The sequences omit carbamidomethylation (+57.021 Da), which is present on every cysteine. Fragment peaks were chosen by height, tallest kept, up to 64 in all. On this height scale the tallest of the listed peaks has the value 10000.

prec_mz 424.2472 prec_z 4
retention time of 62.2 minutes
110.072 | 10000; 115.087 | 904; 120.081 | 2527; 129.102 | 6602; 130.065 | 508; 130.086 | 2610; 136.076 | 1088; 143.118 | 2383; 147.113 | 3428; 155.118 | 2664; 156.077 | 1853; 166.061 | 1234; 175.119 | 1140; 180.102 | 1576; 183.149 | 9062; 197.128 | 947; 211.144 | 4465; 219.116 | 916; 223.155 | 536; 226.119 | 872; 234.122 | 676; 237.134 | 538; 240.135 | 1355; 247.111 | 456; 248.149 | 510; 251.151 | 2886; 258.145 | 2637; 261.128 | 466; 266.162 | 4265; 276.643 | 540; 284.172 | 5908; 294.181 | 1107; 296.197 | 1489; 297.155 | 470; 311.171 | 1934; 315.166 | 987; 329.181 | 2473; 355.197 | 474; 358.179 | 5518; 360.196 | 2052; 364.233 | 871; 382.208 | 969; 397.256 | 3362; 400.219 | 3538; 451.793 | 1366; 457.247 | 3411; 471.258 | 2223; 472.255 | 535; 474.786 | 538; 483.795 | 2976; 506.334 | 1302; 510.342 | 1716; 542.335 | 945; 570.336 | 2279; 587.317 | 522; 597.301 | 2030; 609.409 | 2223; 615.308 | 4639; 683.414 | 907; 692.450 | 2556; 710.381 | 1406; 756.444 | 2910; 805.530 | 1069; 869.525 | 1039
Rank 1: KEAAASGLPLM(ox)VIIHK
Reliability: 99%
Molecular formula: C76H132N20O21S
Mass error: +0.0 ppm
Protein match: Thioredoxin domain-containing protein 12 (TXNDC12, O95881)
Position in protein: 48-63
Taxon: Homo sapiens
Neutral mass: 1692.960 Da
Residues whose order the peaks leave open: K1-E2, S6-G7
Marked peaks:
y1: 147.11
y2: 284.17
y3: 397.26
y4: 510.34
y5: 609.41
y6: 756.44
y7: 869.53
y8^2: 483.80
b2: 258.15
b3: 329.18
b4: 400.22
b5: 471.26
b7: 615.31
y1-H2O: 129.10
y1-NH3: 130.09
y2-H2O: 266.16
y6-CH4SO: 692.45
y7-CH4SO: 805.53
y8-CH4SO^2: 451.79
b2-H2O: 240.14
b3-H2O: 311.17
b4-H2O: 382.21
b7-H2O: 597.30
b8-H2O: 710.38
a7: 587.32
internal LP-CO: 183.15
internal LP: 211.14
internal M(ox)V-CO: 219.12
internal IH-CO: 223.16
internal M(ox)V: 247.11
internal IH: 251.15
internal LM(ox): 261.13
internal SGLP: 355.20
internal PLM(ox): 358.18
internal LM(ox)V: 360.20
internal IIH: 364.23
internal PLM(ox)V: 457.25
internal PLM(ox)VI: 570.34
internal PLM(ox)VII: 683.41
imm(H): 110.07

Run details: Organism of origin: Homo sapiens. Conditions of this sample: strain: HUVEC (primary human umbilical vein endothelial cells); material: endothelial cells; treatment: interleukin 1-beta; extract: cytoplasmic fraction; method: Q Exactive, data-dependent acquisition, label-free. The proteins underwent trypsin digestion. Fragmentation method: HCD.